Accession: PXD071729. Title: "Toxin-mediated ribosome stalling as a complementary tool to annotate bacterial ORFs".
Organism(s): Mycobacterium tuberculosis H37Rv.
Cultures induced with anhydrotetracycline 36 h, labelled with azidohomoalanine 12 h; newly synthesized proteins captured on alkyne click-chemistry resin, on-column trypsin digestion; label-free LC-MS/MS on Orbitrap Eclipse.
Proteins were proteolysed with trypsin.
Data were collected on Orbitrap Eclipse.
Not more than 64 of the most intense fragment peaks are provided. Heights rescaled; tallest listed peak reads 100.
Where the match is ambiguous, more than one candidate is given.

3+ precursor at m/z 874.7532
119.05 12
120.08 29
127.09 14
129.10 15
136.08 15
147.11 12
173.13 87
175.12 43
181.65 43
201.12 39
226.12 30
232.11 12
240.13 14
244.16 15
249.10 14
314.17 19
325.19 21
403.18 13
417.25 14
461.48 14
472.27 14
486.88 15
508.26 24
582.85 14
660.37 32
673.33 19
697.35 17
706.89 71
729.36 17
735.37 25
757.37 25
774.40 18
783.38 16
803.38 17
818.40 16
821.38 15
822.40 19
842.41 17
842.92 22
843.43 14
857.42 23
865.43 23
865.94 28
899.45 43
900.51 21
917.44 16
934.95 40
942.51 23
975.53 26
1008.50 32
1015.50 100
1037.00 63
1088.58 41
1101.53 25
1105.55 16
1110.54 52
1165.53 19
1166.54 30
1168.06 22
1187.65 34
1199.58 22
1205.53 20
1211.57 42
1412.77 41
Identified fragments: 147.11 (y1), 417.25 (y4), 774.40 (y7), 1015.50 (y10), 508.26 (y10++), 1199.58 (y12), 735.37 (y14++), 842.41 (y16++), 899.45 (y17++), 934.95 (y18++), 1008.50 (y19++), 1037.00 (y20++), 1110.54 (y21++), 1168.06 (y22++), 1211.57 (y23++), 201.12 (b2), 403.18 (b4), 129.10 (y1-H2O), 757.37 (y7-NH3), 843.43 (y8-H2O), 1101.53 (y21-H2O++), 173.13 (a2), 120.08 (Imm-F)
Leading candidate: SLSDFGFANVDRNPSPGSLDEAQAK
Match confidence: 0.99
Competing matches: nothing close
PTMs: none
Elemental formula: C112H172N32O41
Calculated monoisotopic mass: 2621.2358 Da
Error: +0.8 ppm
Neutral mass: 2621.238 Da